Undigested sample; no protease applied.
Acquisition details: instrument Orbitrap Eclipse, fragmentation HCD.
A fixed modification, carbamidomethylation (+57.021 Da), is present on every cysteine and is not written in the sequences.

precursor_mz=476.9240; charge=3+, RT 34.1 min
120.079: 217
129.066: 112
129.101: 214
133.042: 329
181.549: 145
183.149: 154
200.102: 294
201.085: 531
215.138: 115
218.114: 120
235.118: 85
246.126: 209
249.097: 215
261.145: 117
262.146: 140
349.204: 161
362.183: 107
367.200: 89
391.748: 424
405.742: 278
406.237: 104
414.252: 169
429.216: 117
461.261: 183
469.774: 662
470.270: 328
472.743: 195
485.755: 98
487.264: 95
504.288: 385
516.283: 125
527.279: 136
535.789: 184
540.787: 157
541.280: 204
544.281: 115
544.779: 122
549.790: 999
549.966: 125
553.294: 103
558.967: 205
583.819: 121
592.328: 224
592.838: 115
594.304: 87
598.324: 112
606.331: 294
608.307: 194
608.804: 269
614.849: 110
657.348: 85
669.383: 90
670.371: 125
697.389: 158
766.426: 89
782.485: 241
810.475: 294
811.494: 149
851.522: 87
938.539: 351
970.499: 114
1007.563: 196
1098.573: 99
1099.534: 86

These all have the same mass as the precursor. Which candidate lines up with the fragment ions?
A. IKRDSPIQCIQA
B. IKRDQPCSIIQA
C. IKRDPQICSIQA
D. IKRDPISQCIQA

A, namely IKRDSPIQCIQA. Looking at matched b and y ions, we get 12 for A, 6 for B, 7 for C and 10 for D.

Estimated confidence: very strong, 99%
What each peak is: 133.042 imm. C(cam) | 200.102 y(2)-18 | 201.085 y(2)-17 | 218.114 y(2) | 349.204 b(6)(2+) | 405.742 b(7)(2+) | 461.261 b(8)-17(2+) | 469.774 b(8)(2+) | 487.264 int(KRDS) | 540.787 b(9)-18(2+) | 541.280 b(9)-17(2+) | 549.790 b(9)(2+) | 594.304 y(10)(2+) | 606.331 b(10)(2+) | 670.371 b(11)(2+) | 697.389 b(6) | 782.485 a(7) | 810.475 b(7) | 938.539 b(8) | 1098.573 b(9)